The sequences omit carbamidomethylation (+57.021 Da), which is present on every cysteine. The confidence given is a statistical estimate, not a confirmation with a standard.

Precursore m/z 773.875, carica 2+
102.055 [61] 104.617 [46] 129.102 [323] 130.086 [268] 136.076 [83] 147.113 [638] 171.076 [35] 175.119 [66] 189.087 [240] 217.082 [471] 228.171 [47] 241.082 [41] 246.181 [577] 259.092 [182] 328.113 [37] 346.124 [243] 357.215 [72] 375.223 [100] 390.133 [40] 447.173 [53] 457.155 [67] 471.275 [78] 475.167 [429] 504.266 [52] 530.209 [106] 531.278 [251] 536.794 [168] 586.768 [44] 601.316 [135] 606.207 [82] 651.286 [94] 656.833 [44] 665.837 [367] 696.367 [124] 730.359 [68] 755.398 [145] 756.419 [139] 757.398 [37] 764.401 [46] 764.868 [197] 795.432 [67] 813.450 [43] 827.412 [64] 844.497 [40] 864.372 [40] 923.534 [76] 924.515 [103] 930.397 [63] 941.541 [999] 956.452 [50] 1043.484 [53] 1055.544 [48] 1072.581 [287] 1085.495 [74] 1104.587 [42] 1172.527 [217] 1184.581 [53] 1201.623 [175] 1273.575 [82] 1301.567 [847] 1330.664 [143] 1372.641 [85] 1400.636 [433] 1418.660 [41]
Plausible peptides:
1) SEEEMPARIEEVK (confidence 0.75)
2) SEEEMPARLEEVK (confidence 0.25)
Mass alone cannot separate the I and L versions.
Neutral mass: 1545.735 Da
Peak identities (first sequence): 102.055 = immonium E; 129.102 = y1-H2O; 130.086 = y1-NH3; 147.113 = y1; 189.087 = a2; 217.082 = b2; 228.171 = y2-H2O; 241.082 = int. EE-H2O; 246.181 = y2; 259.092 = int. EE; 328.113 = b3-H2O; 346.124 = b3; 357.215 = y3-H2O; 375.223 = y3; 390.133 = int. EEM; 447.173 = a4; 457.155 = b4-H2O; 471.275 = y8^2; 475.167 = b4; 504.266 = y4; 536.794 = y9^2; 586.768 = b10^2; 601.316 = y10^2; 606.207 = b5; 651.286 = b11^2; 656.833 = y11-H2O^2; 665.837 = y11^2; 696.367 = int. PARIEE; 730.359 = y12^2; 756.419 = y6-NH3; 764.868 = parent-H2O^2; 923.534 = y8-H2O; 924.515 = y8-NH3; 930.397 = b8; 941.541 = y8; 1043.484 = b9; 1072.581 = y9; 1172.527 = b10; 1201.623 = y10; 1273.575 = a11; 1301.567 = b11; 1330.664 = y11; 1372.641 = a12; 1400.636 = b12

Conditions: The sample was digested using trypsin. These are HCD spectra acquired on Orbitrap Exploris 480.